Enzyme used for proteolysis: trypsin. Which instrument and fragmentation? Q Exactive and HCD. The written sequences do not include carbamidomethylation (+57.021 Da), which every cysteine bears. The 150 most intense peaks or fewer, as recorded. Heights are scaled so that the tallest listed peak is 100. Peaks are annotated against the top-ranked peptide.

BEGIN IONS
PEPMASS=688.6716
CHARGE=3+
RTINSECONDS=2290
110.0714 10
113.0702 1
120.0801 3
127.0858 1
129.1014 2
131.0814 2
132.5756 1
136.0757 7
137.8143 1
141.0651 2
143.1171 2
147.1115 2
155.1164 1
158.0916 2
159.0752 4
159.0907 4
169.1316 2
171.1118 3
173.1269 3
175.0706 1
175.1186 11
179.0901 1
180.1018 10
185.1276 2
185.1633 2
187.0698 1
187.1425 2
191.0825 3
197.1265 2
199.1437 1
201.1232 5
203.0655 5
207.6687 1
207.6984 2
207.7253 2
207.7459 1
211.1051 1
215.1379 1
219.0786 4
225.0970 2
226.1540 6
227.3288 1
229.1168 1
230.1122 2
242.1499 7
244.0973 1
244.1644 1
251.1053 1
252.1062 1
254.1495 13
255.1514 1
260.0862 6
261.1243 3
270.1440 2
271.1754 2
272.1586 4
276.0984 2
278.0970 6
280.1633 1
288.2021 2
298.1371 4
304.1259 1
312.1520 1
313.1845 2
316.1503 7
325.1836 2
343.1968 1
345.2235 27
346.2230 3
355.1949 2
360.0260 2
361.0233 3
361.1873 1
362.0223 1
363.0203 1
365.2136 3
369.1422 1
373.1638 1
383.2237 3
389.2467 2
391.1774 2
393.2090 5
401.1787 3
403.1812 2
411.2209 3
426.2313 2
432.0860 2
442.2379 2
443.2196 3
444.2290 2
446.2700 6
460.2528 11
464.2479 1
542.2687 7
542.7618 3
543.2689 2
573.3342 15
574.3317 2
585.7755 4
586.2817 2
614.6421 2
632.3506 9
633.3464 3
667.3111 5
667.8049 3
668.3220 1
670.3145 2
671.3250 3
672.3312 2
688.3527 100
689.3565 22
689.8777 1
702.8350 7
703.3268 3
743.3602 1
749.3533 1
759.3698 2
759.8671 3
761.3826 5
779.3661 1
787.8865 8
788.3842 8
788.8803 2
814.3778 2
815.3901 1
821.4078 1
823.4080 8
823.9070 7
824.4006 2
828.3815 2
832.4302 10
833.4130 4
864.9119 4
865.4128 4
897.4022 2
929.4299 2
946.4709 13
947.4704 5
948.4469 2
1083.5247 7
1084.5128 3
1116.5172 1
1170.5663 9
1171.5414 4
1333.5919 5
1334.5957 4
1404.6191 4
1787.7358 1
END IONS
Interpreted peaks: 175.1186 y1 +R; 288.2021 y2 +I; 389.2467 y3 +T; 446.2700 y4 +G; 632.3506 y5 +W; 761.3826 y6 +E; 832.4302 y7 +A; 946.4709 y8 +N; 1083.5247 y9 +H; 542.2687 y9^2; 1170.5663 y10 +S; 585.7755 y10^2; 667.3111 y11^2 +Y; 702.8350 y12^2 +A; 759.3698 y13^2 +L; 787.8865 y14^2 +G; 823.4080 y15^2 +A; 159.0752 b2 +GT; 272.1586 b3 +L; 158.0916 y1-NH3; 271.1754 y2-NH3; 929.4299 y8-NH3; 779.3661 y14-NH3^2; 141.0651 b2-H2O; 254.1495 b3-H2O; 355.1949 b4-CH4SO; 401.1787 b4-H2O; 426.2313 b5-CH4SO; 131.0814 a2; 244.1644 a3; 143.1171 GL-CO internal; 171.1118 GL internal; 185.1276 LA internal; 187.1425 TL-CO internal; 191.0825 M(+15.99)A-CO internal; 197.1265 TL-H2O internal; 215.1379 TL internal; 219.0786 M(+15.99)A internal; 225.0970 SH internal; 242.1499 AGL internal; 252.1062 HN internal; 261.1243 LM(+15.99) internal; 276.0984 M(+15.99)AG internal; 313.1845 AGLA internal; 110.0714 imm H; 136.0757 imm Y; 159.0907 imm W; 255.1514 b3-H2O+i; 586.2817 y10^2+i; 759.8671 y13^2+i; 788.3842 y14^2+i; 788.8803 y14^2+2i; 823.9070 y15^2+i; 947.4704 y8+i
Suggested sequence: GTLM(+15.99)AGLAYSHNAEWGTIR (50%) / GTLM(+15.99)AGLAYSHNAEWGTLR (50%)
These differ only by I and L, which have the same mass.